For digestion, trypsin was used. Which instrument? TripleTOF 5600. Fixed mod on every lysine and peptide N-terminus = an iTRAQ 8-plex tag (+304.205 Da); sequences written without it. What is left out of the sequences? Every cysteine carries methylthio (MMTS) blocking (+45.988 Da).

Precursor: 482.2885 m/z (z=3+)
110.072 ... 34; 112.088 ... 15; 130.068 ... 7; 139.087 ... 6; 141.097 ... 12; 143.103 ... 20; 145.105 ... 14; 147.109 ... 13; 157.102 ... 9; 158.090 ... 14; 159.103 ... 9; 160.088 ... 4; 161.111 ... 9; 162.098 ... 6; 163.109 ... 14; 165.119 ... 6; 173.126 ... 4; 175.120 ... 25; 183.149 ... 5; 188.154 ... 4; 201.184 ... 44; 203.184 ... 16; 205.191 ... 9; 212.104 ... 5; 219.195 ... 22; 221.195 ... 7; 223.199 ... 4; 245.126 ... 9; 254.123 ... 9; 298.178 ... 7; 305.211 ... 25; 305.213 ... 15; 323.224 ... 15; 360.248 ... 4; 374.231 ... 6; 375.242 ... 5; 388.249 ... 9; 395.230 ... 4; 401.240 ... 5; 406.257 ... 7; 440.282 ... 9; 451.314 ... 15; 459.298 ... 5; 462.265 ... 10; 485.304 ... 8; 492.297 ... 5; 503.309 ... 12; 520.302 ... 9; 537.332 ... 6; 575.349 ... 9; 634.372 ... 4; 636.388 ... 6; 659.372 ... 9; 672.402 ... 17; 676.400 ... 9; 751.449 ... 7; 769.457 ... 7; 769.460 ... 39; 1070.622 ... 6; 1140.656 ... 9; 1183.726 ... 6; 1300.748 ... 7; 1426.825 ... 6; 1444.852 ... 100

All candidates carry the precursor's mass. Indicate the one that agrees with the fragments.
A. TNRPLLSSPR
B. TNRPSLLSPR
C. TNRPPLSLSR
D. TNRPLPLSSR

Final answer: C, TNRPPLSLSR. Match counts for b and y ions: 6 for A, 6 for B, 12 for C and 9 for D.

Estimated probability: 99%
Marked peaks: 112.09 = imm. R-NH3, 158.09 = y1-NH3+, 175.12 = y1+, 245.13 = y2-NH3+, 305.21 = tag ion, 375.24 = y3+, 406.26 = b1+, 462.27 = y4+, 492.30 = b6++, 520.30 = b2+, 575.35 = y5+, 659.37 = b3-NH3+, 672.40 = y6+, 676.40 = b3+, 751.45 = y7-H2O+, 769.46 = y7+, 1070.62 = b7+, 1183.73 = b8+, 1444.85 = precursor+